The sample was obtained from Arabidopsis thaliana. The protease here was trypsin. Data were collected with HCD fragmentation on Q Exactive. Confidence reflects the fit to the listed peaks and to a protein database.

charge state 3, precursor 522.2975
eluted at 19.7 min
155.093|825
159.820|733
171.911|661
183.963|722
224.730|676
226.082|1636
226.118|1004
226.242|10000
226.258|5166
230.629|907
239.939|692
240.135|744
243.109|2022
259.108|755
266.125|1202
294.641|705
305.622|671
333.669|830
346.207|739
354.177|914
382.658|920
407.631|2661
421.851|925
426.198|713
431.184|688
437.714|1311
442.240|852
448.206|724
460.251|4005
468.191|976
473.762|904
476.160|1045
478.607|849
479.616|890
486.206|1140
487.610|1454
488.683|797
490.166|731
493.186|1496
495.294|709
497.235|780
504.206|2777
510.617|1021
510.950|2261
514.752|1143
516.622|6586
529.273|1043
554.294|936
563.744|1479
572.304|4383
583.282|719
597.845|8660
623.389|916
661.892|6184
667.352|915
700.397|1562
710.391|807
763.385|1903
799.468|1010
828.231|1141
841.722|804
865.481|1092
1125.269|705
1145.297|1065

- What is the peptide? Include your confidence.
  1. NQKPQAVVKPEAQK	0.99

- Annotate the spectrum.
  597.845 -> y_11(2+); 516.622 -> prec-17(3+); 661.892 -> y_12(2+); 572.304 -> y_5; 243.109 -> b_2; 226.082 -> b_2-17; 700.397 -> y_6; 865.481 -> b_8; 799.468 -> y_7; 226.118 -> b_4-17(2+); 554.294 -> y_5-18; 623.389 -> internal-PQAVVK; 667.352 -> b_6; 354.177 -> b_3-17; 346.207 -> y_3; 426.198 -> internal-PEAQ; 495.294 -> internal-PQAVV